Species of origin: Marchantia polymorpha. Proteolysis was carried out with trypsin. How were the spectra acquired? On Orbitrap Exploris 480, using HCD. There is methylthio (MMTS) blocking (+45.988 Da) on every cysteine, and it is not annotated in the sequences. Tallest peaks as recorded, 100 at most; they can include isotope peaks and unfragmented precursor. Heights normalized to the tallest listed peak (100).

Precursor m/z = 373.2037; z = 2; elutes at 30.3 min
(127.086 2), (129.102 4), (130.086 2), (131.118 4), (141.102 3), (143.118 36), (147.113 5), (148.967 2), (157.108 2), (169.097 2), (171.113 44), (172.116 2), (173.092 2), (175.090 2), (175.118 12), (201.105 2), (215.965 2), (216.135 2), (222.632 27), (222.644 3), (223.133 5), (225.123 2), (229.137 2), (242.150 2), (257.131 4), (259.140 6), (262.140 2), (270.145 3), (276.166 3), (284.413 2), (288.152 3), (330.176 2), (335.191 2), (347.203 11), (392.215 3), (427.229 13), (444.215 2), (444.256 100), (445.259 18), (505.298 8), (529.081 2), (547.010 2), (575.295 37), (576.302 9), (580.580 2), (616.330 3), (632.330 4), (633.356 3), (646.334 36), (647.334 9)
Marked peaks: y1 175.118, y2 276.166, y3 347.203, y4 444.256, y4^2 222.632, y5 575.295, y5^2 288.152, y6 646.334, b2 171.113, y1-18 157.108, y2-17 259.140, y3-17 330.176, y4-17 427.229, a2 143.118, int(PA-28) 141.102, int(PA) 169.097, int(AT) 173.092, int(PAT) 270.145, b2 iso1 172.116, y4^2 iso1 223.133, y4 iso1 445.259, y5 iso1 576.302, y6 iso1 647.334
Sequences that fit: {"VAMPATR": "very high"}
Formula: C31H56N10O9S
Theoretical neutral mass: 744.3952 Da
Mass error: -3.2 ppm
Intensity explained: 84%
Neutral mass: 744.393 Da
Cleavage: one end was not made by the enzyme
Stretches of unproven order: none